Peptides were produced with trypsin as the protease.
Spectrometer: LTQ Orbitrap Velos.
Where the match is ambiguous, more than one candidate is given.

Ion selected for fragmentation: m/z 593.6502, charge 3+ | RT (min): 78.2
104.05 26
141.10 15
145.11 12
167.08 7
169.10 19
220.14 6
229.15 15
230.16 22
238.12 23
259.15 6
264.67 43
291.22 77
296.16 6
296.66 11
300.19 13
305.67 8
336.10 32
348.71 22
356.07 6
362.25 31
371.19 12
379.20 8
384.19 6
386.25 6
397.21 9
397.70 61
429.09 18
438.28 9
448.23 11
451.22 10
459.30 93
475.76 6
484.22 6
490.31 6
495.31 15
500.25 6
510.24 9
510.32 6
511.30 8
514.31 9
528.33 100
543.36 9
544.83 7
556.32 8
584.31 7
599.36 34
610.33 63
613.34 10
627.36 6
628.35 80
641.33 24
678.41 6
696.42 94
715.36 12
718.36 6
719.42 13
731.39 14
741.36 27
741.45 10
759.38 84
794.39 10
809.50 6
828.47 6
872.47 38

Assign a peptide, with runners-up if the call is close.
[+144.1021]-SPPTTMLLPAS[+79.9663]PAK[+144.1021] (very high)

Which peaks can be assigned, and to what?
  291.22 y1
  362.25 y2
  459.30 y3
  230.16 y3++
  794.39 y6
  397.70 y6++
  628.35 b5
  759.38 b6
  872.47 b7
  528.33 y4-H3PO4
  264.67 y4-H3PO4++
  599.36 y5-H3PO4
  300.19 y5-H3PO4++
  696.42 y6-H3PO4
  348.71 y6-H3PO4++
  809.50 y7-H3PO4
  610.33 b5-H2O
  731.39 a6
  141.10 int PA-CO
  169.10 int PA
  296.16 int PPT
  336.10 int PAS[+79.9663]
  397.21 int PPTT
  641.33 int PPTTML
  104.05 imm. M
  145.11 tag ion